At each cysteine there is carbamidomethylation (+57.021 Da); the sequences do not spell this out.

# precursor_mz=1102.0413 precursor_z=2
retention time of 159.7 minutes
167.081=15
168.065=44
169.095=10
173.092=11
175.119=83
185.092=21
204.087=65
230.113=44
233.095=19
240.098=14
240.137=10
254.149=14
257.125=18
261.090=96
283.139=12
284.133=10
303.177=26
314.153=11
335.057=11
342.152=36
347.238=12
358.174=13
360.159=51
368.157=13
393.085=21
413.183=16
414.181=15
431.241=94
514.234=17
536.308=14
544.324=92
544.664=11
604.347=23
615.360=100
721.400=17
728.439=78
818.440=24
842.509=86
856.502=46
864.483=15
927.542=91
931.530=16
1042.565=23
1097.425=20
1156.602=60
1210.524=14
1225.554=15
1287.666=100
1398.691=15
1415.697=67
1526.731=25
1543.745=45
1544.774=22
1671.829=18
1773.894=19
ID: EMVATQQQMNDAQLALQQR
Conf.: almost certain
Could also be: none found
Error: +7.2 ppm
Source protein: NADH dehydrogenase [ubiquinone] 1 beta subcomplex subunit 7 (NDUFB7, A0ABI8AS26)
Organism: Felis catus
Order not fixed by the main ion series: E1-M2, A4-T5
What each peak is:
173.092	AT internal
175.119	y1
230.113	TQ internal
233.095	a2
257.125	QQ internal
261.090	b2
303.177	y2
342.152	b3-H2O
358.174	TQQ internal
360.159	b3
413.183	b4-H2O
431.241	y3
514.234	b5-H2O
544.324	y4
615.360	y5
728.439	y6
856.502	y7
927.542	y8
1042.565	y9
1156.602	y10
1287.666	y11
1398.691	y12-NH3
1415.697	y12
1526.731	y13-NH3
1543.745	y13
1671.829	y14

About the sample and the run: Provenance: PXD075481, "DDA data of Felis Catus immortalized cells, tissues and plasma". Organism: Felis catus. Tissue homogenized in 8 M urea, reduced (TCEP), alkylated (iodoacetamide), trypsin digested, C18 cleaned; nanoLC DDA on Q Exactive HF, mostly 4 h gradients, three replicate runs per tissue. Conditions of this sample: material: brain tissue; health: healthy. Enzymatic digestion was performed using trypsin. The measurements used Q Exactive HF as the mass spectrometer and HCD for fragmentation.